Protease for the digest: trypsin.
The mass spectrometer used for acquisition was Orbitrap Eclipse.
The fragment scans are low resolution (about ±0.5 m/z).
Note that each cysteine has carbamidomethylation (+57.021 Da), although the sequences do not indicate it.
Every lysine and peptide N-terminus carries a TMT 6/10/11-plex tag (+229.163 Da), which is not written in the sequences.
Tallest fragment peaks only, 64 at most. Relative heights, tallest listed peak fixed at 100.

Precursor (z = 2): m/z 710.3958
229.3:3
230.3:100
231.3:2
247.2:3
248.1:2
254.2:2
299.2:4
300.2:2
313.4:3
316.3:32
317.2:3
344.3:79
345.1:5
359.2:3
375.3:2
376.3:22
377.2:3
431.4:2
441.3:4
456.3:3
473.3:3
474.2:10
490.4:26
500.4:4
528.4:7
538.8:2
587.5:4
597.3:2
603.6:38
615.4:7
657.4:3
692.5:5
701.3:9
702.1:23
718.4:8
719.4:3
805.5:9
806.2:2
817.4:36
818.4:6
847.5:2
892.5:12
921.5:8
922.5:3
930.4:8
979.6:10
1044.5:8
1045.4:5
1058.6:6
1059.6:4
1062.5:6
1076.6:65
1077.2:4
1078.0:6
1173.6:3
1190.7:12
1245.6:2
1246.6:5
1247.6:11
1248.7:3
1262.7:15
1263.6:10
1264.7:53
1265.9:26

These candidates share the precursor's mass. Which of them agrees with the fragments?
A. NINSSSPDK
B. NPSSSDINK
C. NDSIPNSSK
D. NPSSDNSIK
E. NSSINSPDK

B, namely NPSSSDINK.

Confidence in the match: almost certain, 99%
Labelled peaks:
- 316.3: a1
- 344.3: b1
- 359.2: y1-NH3
- 376.3: y1
- 377.2: y1 iso1
- 441.3: b2
- 473.3: y2-NH3
- 490.4: y2
- 500.4: a3
- 528.4: b3
- 538.8: y8++
- 597.3: b4-H2O
- 603.6: y3
- 615.4: b4
- 701.3: precursor-H2O++
- 718.4: y4
- 719.4: y4 iso1
- 805.5: y5
- 817.4: b6
- 818.4: b6 iso1
- 892.5: y6
- 930.4: b7
- 979.6: y7
- 1044.5: b8
- 1045.4: b8 iso1
- 1058.6: y8-H2O
- 1076.6: y8